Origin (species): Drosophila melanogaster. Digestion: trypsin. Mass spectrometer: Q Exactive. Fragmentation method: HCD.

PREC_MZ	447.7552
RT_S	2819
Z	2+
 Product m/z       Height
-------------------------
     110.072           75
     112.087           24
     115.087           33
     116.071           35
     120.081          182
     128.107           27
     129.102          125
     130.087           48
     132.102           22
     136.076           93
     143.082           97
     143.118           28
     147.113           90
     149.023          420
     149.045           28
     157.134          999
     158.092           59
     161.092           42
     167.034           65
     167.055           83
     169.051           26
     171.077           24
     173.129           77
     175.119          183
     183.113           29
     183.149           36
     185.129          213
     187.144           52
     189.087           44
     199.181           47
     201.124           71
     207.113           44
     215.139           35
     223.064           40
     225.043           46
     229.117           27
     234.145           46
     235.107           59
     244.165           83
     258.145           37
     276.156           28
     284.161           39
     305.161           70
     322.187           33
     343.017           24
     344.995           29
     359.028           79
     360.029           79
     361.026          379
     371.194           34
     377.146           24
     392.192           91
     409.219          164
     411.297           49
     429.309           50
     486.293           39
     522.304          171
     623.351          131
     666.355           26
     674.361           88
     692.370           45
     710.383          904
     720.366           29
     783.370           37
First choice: AISTISFR
Certainty: confident, 99%
Competing matches: n/a
Modified residues: none; Theoretical neutral mass: 893.4971 Da; Bonds covered: 6 of 7; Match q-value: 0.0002; Protein match: rRNA biogenesis protein RRP5 (Rrp5, Q9VC94); Organism: Drosophila melanogaster
Labelled peaks:
175.119	y1
322.187	y2
409.219	y3
522.304	y4
623.351	y5
710.383	y6
185.129	b2
486.293	b5
158.092	y1-NH3
305.161	y2-NH3
392.192	y3-NH3
692.370	y6-H2O
157.134	a2
244.165	a3
161.092	internal ST-CO
171.077	internal ST-H2O
173.129	internal IS-CO
183.113	internal IS-H2O
187.144	internal TI-CO
189.087	internal ST
201.124	internal IS
207.113	internal SF-CO
215.139	internal TI
235.107	internal SF
112.087	Imm-R-NH3
120.081	Imm-F